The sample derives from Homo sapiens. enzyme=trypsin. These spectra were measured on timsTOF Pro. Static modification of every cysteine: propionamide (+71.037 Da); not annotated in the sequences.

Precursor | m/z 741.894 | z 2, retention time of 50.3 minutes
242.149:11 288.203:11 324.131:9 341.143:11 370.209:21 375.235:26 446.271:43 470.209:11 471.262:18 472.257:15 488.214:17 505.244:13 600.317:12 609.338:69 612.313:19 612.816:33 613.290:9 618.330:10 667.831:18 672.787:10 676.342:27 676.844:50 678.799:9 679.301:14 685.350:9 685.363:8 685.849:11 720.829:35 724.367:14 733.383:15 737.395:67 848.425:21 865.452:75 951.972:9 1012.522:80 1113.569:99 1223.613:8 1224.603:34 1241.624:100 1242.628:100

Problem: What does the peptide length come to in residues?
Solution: Length: 12 residues.

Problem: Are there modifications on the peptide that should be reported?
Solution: Nope.

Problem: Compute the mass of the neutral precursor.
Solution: With 1.00728 as the proton mass, (m/z − 1.00728) × 2 = 1481.773 Da.

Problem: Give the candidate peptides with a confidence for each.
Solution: IQQTFQQYASLR 0.99

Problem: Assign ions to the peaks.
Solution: y2 at 288.20, y3 at 375.24, y4 at 446.27, y5 at 609.34, y6 at 737.40, y7 at 865.45, y8 at 1012.52, y9 at 1113.57, y10 at 1241.62, y11++ at 685.35, b2 at 242.15, b3 at 370.21, b4 at 471.26, b5 at 618.33, y7-NH3 at 848.43, y10-H2O at 1223.61, y10-NH3 at 1224.60, y10-H2O++ at 612.31, y11-H2O++ at 676.34, y11-NH3++ at 676.84, b5-H2O at 600.32, parent-NH3++ at 733.38, internal-QQTF at 505.24, y11++ M+1 at 685.85, y10 M+1 at 1242.63

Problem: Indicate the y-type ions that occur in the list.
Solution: y2, y3, y4, y5, y6, y7, y8, y9, y10 and y11.

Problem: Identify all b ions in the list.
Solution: b2, b3, b4 and b5.

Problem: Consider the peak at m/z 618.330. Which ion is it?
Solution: m/z 618.330 is labelled b5, which refers to the first 5 residues (IQQTF), charge 1+.